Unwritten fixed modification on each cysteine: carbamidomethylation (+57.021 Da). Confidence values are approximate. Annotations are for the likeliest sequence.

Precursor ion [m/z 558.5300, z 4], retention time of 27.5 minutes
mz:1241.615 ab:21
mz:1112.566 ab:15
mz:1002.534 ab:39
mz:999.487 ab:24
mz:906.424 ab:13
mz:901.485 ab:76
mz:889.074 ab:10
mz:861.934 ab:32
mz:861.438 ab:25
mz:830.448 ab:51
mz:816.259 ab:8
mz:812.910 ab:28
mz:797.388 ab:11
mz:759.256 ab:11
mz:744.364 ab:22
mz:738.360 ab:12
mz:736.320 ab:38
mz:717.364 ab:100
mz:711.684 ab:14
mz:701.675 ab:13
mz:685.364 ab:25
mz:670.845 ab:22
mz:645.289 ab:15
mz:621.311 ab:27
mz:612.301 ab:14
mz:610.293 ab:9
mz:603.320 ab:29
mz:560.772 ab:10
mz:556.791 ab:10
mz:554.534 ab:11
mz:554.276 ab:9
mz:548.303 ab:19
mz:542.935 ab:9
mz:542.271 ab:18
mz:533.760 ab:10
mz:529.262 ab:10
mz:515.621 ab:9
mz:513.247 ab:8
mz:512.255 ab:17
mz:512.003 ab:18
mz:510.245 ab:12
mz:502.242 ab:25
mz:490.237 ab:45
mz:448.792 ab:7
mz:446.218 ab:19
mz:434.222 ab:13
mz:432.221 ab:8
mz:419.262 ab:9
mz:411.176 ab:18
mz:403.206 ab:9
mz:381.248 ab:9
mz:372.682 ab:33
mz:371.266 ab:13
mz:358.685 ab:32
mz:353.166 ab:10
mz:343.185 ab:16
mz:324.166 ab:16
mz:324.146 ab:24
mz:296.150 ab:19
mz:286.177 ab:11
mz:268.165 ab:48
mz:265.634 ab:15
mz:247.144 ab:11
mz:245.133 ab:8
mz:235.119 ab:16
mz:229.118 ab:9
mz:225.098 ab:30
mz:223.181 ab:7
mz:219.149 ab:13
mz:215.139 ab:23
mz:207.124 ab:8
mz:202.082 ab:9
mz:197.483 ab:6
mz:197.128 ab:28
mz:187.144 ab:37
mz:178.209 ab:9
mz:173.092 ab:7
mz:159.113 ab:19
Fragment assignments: 159.11 is a2; 324.17 is b3; 343.19 is y6 2+; 372.68 is b6 2+; 411.18 is internal SHW; 419.26 is y4; 434.22 is y8-NH3 2+; 446.22 is b7 2+; 510.25 is b4; 512.00 is y17 4+; 512.26 is y17 4+ isotope; 513.25 is internal HFVE; 533.76 is y18 4+; 542.27 is y14 3+; 548.30 is y5; 554.28 is parent-NH3 4+; 556.79 is y10 2+; 612.30 is y11-H2O 2+; 621.31 is y11 2+; 670.85 is y12 2+; 685.36 is y6; 738.36 is b12 2+; 744.36 is b6; 812.91 is y14 2+; 861.44 is y15 2+; 861.93 is y15 2+ isotope; 999.49 is y9; 1112.57 is y10; 1241.62 is y11
Rank 1: VSHWPHFVEIDQAHESGKK
How sure: confident, 99%
Runners-up: none close
Calculated mass: 2230.0919 Da
Matched intensity: 35%
Backbone bonds with an ion: 14 of 18
Another precursor seems to contribute: ITALNLSNNR (2+, m/z 558.31): 215.14 is b2; 286.18 is b3; 403.21 is y3; 490.24 is y4; 603.32 is y5; 717.36 is y6; 830.45 is y7; 901.49 is y8; 1002.53 is y9

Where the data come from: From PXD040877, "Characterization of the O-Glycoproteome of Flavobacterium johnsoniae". Sampled organism(s): Flavobacterium johnsoniae UW101. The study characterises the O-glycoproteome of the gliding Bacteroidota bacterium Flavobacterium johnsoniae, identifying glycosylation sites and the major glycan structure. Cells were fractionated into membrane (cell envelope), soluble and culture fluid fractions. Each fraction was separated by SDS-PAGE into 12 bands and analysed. Experimental condition: strain: UW101; extract: SDS-PAGE gel bands, trypsin digest. The proteins were cleaved with trypsin. Acquisition was done on Orbitrap Fusion Lumos.